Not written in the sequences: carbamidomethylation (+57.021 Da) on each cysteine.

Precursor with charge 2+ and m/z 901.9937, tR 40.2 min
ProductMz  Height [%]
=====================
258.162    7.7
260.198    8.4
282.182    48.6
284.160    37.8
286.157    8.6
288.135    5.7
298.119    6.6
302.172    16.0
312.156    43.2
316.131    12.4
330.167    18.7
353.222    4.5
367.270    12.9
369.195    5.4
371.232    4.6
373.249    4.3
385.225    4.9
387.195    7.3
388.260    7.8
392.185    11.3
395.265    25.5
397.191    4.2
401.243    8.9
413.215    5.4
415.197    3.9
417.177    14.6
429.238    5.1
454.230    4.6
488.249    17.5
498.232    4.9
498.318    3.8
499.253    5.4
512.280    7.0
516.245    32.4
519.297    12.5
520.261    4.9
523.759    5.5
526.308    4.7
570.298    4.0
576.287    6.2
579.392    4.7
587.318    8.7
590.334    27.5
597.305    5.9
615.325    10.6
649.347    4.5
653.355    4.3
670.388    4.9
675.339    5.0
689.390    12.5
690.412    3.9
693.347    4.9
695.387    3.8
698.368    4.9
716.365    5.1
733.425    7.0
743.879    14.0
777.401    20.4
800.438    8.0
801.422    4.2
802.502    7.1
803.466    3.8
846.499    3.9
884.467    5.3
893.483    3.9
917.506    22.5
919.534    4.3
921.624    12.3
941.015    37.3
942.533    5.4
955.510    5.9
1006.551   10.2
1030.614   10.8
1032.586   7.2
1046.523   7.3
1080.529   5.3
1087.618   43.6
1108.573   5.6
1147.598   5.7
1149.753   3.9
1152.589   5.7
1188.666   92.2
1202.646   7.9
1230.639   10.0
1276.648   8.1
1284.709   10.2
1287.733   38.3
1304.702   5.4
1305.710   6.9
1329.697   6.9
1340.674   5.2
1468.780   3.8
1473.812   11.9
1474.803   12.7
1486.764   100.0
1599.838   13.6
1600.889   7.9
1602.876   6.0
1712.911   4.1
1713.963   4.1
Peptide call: VTEWVTGLDLVAMQIK, 0.99
Mass error: +4.5 ppm; Bond coverage: 12 of 15; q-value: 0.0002; Neutral mass: 1801.973 Da; Cleavage: one end was not made by the enzyme
Fragment ions:
m/z 1188.666: y11
m/z 1087.618: y10
m/z 312.156: b3-18
m/z 1287.733: y12
m/z 516.245: b4
m/z 590.334: y5
m/z 917.506: y8
m/z 330.167: b3
m/z 488.249: a4
m/z 302.172: a3
m/z 417.177: int(TEW)
m/z 519.297: y4
m/z 1473.812: y13
m/z 1030.614: y9
m/z 615.325: b5
m/z 587.318: a5
m/z 260.198: y2
m/z 388.260: y3
m/z 802.502: y7
m/z 1602.876: y14
m/z 597.305: b5-18
m/z 716.365: b6
m/z 498.232: b4-18
m/z 371.232: y3-17
m/z 397.191: int(EWV-18)
m/z 415.197: int(EWV)
m/z 893.483: parent-17^2

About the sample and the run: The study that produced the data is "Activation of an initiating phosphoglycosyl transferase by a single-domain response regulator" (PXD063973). Derived from Myxococcus xanthus DK 1622. Recorded for this sample: strain: DK1622 background; material: cells. The digestion used trypsin. Instrument used: Orbitrap Exploris 480. Fragmentation used: HCD.